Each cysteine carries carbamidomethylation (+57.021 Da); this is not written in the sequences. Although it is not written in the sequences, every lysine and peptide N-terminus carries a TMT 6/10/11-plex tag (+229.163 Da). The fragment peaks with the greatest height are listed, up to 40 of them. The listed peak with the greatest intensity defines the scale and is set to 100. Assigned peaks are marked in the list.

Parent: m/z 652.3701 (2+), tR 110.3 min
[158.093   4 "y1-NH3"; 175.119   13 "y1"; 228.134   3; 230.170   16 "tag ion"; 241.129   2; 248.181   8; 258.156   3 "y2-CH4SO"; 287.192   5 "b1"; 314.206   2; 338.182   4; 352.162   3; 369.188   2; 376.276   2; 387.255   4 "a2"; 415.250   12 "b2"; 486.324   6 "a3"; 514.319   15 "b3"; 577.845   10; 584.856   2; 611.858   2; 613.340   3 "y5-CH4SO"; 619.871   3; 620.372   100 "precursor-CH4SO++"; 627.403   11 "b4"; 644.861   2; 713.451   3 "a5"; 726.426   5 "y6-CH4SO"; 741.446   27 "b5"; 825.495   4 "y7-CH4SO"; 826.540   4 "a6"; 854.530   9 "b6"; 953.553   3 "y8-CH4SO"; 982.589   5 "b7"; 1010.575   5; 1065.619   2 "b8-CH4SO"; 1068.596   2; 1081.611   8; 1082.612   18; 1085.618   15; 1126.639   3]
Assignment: GQVLNIQM[+15.9949]R
Conf.: very strong
Precursor error: -1.9 ppm | Intensity explained: 72% | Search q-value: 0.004 | Source protein: Lupus La protein (SSB, P05455) | Protein positions: 135-143 | Protein's organism: Homo sapiens

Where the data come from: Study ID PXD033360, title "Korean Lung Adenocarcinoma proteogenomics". The sample was taken from Homo sapiens. Conditions of this sample: material: lung tissue; clinical group: never-smoker lung adenocarcinoma without EGFR or ALK alteration; extract: tryptic peptides, high-pH reversed-phase fraction, global proteome; fraction: 1. The peptides come from proteins digested with trypsin. Note that the data were acquired on Q Exactive with HCD fragmentation.